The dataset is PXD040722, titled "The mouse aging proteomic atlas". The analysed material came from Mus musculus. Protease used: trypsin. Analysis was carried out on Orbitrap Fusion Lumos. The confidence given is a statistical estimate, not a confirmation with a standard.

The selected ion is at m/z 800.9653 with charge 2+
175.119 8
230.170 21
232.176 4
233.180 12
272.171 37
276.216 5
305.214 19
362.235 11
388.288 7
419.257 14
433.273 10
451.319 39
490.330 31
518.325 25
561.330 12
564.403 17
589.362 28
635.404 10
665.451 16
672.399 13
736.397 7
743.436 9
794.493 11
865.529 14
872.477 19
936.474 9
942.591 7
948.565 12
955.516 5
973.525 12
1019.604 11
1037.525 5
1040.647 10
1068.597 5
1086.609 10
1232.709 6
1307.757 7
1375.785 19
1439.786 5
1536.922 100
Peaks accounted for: y_1 +K[TMTpro] (451.319) | y_2 +L (564.403) | y_3 +T (665.451) | y_4 +E (794.493) | y_5 +A (865.529) | y_5(2+) (433.273) | b_1 +[TMTpro]-G (362.235) | b_2 +G (419.257) | b_3 +V (518.325) | b_4 +A (589.362) | b_5 +M[Oxidation] (736.397) | b_7 +AE (936.474) | b_8 +T (1037.525) | y_6-64 (948.565) | y_7-64 (1019.604) | b_5-64 (672.399) | b_6-64 (743.436) | b_7-64 (872.477) | b_8-64 (973.525) | b_9-64 (1086.609) | a_3 (490.330) | intact tag (305.214)
Possible peptides:
* [TMTpro]-GGVAM[Oxidation]AETLK[TMTpro] - 99%
Molecular formula: C57[13C]14H123N13[15N]4O21S
Monoisotopic mass: 1599.9151 Da
Share of listed intensity explained: 55%
Backbone bonds with an ion: 9 of 9
Observed mass: 1599.916 Da